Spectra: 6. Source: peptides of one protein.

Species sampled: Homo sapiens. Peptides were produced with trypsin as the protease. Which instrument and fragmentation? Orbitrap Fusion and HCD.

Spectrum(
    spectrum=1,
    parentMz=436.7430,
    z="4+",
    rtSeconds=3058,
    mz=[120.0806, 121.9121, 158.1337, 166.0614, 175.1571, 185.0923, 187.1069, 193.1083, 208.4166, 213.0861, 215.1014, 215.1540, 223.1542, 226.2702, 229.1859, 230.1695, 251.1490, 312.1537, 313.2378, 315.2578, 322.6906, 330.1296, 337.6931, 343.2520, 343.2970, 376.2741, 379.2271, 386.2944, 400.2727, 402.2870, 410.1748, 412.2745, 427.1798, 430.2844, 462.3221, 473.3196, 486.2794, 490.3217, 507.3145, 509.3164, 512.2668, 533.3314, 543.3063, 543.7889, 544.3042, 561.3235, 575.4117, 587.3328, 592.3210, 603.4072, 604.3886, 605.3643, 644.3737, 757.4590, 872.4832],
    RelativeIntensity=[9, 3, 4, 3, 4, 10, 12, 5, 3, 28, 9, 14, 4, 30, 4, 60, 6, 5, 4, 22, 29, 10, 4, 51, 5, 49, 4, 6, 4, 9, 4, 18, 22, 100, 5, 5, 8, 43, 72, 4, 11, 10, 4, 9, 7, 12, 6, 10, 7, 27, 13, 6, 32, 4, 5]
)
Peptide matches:
- [TMT6plex]-ISMPDVDLHMK[TMT6plex], confident, 99%
Ions assigned: 185.0923 int PD-CO; 187.1069 int DV-CO; 213.0861 int PD; 215.1014 int DV; 223.1542 int LH-CO; 230.1695 intact tag; 251.1490 int LH; 312.1537 int PDV; 315.2578 a1; 322.6906 y3 2+; 330.1296 int DVD; 343.2520 b1; 376.2741 y1; 379.2271 y4 2+; 402.2870 a2; 412.2745 b2-H2O; 427.1798 int PDVD; 430.2844 b2; 486.2794 y6 2+; 507.3145 y2; 533.3314 a3; 543.3063 b3-H2O; 543.7889 y7 2+; 561.3235 b3; 592.3210 y8 2+; 644.3737 y3; 757.4590 y4; 872.4832 b6

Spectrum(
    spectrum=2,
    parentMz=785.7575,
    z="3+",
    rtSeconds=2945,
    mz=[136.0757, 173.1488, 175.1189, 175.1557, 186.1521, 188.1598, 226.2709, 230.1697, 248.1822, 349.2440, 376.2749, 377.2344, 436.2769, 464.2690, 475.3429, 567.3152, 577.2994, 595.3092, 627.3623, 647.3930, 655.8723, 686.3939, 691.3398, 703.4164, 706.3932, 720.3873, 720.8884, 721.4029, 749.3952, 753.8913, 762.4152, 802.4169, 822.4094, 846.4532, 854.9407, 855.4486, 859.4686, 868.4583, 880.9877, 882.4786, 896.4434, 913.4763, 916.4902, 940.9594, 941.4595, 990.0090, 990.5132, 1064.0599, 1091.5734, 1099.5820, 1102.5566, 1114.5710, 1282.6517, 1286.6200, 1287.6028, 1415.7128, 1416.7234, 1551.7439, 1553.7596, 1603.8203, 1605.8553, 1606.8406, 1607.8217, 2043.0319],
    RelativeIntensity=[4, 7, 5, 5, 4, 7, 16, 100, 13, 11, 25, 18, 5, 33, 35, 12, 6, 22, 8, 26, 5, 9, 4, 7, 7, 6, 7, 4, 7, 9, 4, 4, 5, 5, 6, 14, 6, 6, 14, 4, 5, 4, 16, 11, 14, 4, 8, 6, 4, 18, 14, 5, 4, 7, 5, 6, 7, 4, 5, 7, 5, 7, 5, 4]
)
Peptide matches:
- [TMT6plex]-FSMPGFK[TMT6plex]GEGPDGDVK[TMT6plex], confident, 99%
Ions assigned: 230.1697 intact tag; 349.2440 a1; 376.2749 y1; 377.2344 b1; 436.2769 a2; 464.2690 b2; 475.3429 y2; 567.3152 a3; 577.2994 b3-H2O; 595.3092 b3; 627.3623 b7 2+; 647.3930 y4; 655.8723 b8 2+; 720.3873 b9 2+; 720.8884 b9 2+ 13C; 721.4029 y10-H2O 2+; 749.3952 b5; 762.4152 y5; 854.9407 b12 2+; 859.4686 y6; 868.4583 a6; 880.9877 y13 2+; 896.4434 b6; 916.4902 y7; 940.9594 b14 2+; 941.4595 b14 2+ 13C; 990.0090 y15 2+; 990.5132 b15 2+; 1102.5566 y9

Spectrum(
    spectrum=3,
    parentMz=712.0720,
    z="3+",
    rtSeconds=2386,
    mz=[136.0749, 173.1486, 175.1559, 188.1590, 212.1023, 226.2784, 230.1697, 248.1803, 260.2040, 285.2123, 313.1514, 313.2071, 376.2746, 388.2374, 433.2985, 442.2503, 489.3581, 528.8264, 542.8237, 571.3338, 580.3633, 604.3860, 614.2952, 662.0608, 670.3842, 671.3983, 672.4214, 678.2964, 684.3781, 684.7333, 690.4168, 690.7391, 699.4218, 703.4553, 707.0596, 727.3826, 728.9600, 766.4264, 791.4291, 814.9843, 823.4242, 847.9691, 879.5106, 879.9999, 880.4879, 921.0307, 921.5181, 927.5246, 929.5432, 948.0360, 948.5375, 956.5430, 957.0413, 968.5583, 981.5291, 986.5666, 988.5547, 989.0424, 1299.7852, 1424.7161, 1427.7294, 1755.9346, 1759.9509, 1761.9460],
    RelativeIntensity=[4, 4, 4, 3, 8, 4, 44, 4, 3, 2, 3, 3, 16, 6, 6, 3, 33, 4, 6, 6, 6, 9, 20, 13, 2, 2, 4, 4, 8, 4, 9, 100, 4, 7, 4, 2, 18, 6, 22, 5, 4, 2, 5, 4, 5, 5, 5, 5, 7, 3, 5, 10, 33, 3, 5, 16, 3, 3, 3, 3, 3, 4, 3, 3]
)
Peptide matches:
- [TMT6plex]-M[Oxidation]EGDLK[TMT6plex]GPEVDIK[TMT6plex], confident, 99%
Ions assigned: 230.1697 intact tag; 376.2746 y1; 442.2503 b2-CH4SO; 489.3581 y2; 604.3860 y3; 614.2952 b4-CH4SO; 672.4214 y8 2+; 678.2964 b4; 690.7391 precursor-CH4SO 3+; 703.4553 y4; 727.3826 b5-CH4SO; 728.9600 y9 2+; 814.9843 y11 2+; 823.4242 b11 2+; 879.5106 y12 2+; 929.5432 y6; 968.5583 y7-H2O; 986.5666 y7

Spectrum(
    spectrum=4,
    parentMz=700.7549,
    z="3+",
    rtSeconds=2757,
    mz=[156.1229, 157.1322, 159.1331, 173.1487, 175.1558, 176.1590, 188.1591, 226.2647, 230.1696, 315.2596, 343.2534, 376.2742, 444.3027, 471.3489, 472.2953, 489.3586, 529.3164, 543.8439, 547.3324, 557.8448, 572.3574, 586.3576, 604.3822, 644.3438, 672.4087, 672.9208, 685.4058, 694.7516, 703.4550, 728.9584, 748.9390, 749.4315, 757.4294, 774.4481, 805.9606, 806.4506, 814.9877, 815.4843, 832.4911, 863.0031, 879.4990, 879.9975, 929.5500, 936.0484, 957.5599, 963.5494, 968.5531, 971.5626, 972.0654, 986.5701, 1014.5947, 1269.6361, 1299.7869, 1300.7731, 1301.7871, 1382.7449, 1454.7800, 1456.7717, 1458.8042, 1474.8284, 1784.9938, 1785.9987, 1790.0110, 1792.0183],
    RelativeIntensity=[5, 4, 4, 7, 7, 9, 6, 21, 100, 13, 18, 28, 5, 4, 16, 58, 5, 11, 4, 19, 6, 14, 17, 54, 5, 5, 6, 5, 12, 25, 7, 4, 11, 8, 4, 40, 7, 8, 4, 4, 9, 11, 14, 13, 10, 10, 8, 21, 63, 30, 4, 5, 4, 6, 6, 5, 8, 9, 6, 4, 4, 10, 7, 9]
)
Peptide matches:
- [TMT6plex]-LEGDLK[TMT6plex]GPEVDIK[TMT6plex], confident, 99%
Ions assigned: 230.1696 intact tag; 315.2596 a1; 343.2534 b1; 376.2742 y1; 444.3027 a2; 471.3489 y2-H2O; 472.2953 b2; 489.3586 y2; 529.3164 b3; 557.8448 b6 2+; 586.3576 b7 2+; 604.3822 y3; 644.3438 b4; 672.4087 y8 2+; 694.7516 precursor-H2O 3+; 703.4550 y4; 728.9584 y9 2+; 748.9390 b10 2+; 757.4294 b5; 806.4506 b11 2+; 814.9877 y11 2+; 815.4843 y11 2+ 13C; 832.4911 y5; 863.0031 b12 2+; 879.4990 y12 2+; 879.9975 y12 2+ 13C; 929.5500 y6; 968.5531 y7-H2O; 986.5701 y7

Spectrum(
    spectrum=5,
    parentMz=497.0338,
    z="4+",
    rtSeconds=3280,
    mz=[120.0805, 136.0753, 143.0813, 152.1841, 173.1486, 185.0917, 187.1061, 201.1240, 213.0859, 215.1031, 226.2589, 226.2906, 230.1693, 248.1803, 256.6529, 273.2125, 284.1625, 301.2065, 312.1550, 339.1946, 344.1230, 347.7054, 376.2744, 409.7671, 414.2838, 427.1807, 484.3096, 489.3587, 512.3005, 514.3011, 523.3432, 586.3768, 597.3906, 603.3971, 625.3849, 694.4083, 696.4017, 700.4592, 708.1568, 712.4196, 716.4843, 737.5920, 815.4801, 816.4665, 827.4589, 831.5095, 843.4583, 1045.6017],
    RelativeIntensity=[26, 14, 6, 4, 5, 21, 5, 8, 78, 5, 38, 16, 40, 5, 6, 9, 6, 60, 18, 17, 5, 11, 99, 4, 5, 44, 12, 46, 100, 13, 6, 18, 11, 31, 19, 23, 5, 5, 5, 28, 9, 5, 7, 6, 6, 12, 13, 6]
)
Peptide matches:
- [TMT6plex]-APNISMPDVDLNLK[TMT6plex], confident, 99%
Ions assigned: 185.0917 int PD-CO; 187.1061 int DV-CO; 201.1240 int IS; 213.0859 int PD; 215.1031 int DV; 230.1693 intact tag; 273.2125 a1; 301.2065 b1; 312.1550 int PDV; 376.2744 y1; 427.1807 int PDVD; 484.3096 a3; 489.3587 y2; 512.3005 b3; 514.3011 y7-H2O 2+; 586.3768 y3-NH3; 597.3906 a4; 603.3971 y3; 625.3849 b4; 694.4083 b5-H2O; 712.4196 b5; 716.4843 y4; 831.5095 y5; 843.4583 b6; 1045.6017 y7

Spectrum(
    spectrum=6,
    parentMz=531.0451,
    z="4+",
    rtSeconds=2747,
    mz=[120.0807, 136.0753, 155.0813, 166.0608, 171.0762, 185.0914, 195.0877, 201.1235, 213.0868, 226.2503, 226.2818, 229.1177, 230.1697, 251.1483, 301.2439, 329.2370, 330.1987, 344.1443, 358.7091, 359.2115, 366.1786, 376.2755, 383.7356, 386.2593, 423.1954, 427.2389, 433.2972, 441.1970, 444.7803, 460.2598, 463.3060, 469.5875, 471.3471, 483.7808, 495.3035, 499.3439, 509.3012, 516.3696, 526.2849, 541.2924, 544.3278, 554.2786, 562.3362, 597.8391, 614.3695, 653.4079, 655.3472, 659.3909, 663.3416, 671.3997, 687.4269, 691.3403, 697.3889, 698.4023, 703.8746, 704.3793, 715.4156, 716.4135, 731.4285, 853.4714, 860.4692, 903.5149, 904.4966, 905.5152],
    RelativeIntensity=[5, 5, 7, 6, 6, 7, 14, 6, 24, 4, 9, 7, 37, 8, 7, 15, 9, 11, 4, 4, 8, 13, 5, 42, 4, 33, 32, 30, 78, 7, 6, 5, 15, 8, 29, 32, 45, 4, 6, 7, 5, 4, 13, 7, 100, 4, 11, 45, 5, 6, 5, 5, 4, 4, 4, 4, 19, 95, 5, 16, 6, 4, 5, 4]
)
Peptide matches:
- [TMT6plex]-VGIDTPDIDIHGPEGK[TMT6plex], confident, 99%
Ions assigned: 155.0813 int GP; 185.0914 int PD-CO; 195.0877 int HG; 201.1235 int ID-CO; 213.0868 int PD; 229.1177 int ID; 230.1697 intact tag; 251.1483 int IH; 301.2439 a1; 329.2370 b1; 330.1987 y4 2+; 344.1443 int DID; 358.7091 y5 2+; 366.1786 int DIH; 376.2755 y1; 386.2593 b2; 423.1954 int DIHG; 427.2389 y6 2+; 433.2972 y2; 441.1970 int PDID; 469.5875 y11 3+; 471.3471 a3; 483.7808 y7 2+; 499.3439 b3; 541.2924 y8 2+; 544.3278 y3-H2O; 554.2786 int PDIDI; 562.3362 y3; 597.8391 y9 2+; 614.3695 b4; 655.3472 y10 2+; 659.3909 y4; 687.4269 a5; 691.3403 int PDIDIH; 698.4023 y5-H2O; 703.8746 y11 2+; 704.3793 y11 2+ 13C; 715.4156 b5; 716.4135 y5; 853.4714 y6

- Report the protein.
  Neuroblast differentiation-associated protein AHNAK (AHNAK, Q09666).